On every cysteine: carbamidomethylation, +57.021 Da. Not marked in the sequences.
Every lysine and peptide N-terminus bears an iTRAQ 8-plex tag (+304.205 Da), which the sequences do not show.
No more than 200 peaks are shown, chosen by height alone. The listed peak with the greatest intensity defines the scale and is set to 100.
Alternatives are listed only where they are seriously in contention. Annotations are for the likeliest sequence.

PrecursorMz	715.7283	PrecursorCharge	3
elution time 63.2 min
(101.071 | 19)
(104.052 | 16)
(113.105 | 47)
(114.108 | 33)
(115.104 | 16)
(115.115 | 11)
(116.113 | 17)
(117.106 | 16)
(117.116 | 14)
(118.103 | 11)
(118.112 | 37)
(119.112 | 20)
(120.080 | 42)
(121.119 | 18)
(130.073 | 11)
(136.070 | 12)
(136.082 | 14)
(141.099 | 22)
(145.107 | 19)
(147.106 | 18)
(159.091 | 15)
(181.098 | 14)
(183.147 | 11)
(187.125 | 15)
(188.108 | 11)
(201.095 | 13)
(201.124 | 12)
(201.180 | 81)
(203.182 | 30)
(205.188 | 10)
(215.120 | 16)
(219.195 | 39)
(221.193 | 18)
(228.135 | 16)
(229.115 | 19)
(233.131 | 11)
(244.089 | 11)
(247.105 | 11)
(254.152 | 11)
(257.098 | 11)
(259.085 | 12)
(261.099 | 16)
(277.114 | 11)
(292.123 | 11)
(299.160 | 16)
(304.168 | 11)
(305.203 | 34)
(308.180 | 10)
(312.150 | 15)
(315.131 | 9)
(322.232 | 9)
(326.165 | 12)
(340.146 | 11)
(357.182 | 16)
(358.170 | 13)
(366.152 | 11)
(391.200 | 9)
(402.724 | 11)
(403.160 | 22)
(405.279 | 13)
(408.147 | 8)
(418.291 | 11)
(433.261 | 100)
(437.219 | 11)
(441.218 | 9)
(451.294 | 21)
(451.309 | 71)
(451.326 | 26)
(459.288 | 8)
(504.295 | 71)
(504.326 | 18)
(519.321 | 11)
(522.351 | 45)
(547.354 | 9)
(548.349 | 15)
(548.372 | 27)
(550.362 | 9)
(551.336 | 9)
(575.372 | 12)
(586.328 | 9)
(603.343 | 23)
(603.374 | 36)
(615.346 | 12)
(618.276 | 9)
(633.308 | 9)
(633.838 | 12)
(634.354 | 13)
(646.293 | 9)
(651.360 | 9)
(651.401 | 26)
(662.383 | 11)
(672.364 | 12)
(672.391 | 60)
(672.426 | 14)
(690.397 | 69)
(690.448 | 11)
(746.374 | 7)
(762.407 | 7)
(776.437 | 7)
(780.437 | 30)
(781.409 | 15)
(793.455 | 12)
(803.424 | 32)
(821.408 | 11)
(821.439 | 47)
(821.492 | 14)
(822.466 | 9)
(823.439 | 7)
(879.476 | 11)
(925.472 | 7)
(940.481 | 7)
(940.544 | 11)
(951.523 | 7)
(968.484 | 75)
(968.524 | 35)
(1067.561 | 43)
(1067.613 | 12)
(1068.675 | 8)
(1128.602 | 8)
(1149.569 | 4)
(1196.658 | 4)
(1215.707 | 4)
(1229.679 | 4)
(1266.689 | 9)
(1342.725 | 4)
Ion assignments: 451.33 = y1, 522.35 = y2, 651.40 = y3, 780.44 = y4, 433.26 = b1, 603.37 = b3, 690.40 = b4, 821.44 = b5, 968.52 = b6, 1067.56 = b7, 1266.69 = b9, 672.39 = b4-H2O, 803.42 = b5-H2O, 405.28 = a1, 575.37 = a3, 793.46 = a5, 101.07 = immonium Q, 104.05 = immonium M, 113.11 = reporter ion, 114.11 = reporter ion, 115.10 = reporter ion, 115.12 = reporter ion, 116.11 = reporter ion, 117.11 = reporter ion, 117.12 = reporter ion, 118.10 = reporter ion, 118.11 = reporter ion, 119.11 = reporter ion, 121.12 = reporter ion
Putative peptide: QAVSMFVQAVEEAK
Match probability: 0.99
Alternatives: nothing close
PTMs: only the fixed ones | Theoretical neutral mass: 2144.1761 Da | Intensity explained: 37% | From protein: Alpha-aminoadipic semialdehyde dehydrogenase (Aldh7a1, Q64057) | Position in protein: 376-389 | Protein's organism: Rattus norvegicus

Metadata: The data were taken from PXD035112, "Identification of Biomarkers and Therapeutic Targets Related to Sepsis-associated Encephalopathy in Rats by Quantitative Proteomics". Origin (species): Rattus norvegicus. Conditions of this sample: strain: Sprague-Dawley; material: whole brain tissue; time: 24 h after surgery; mixed groups: cecal ligation and puncture sepsis and sham surgery. Digestion of the proteins employed trypsin. MS instrument: TripleTOF 5600.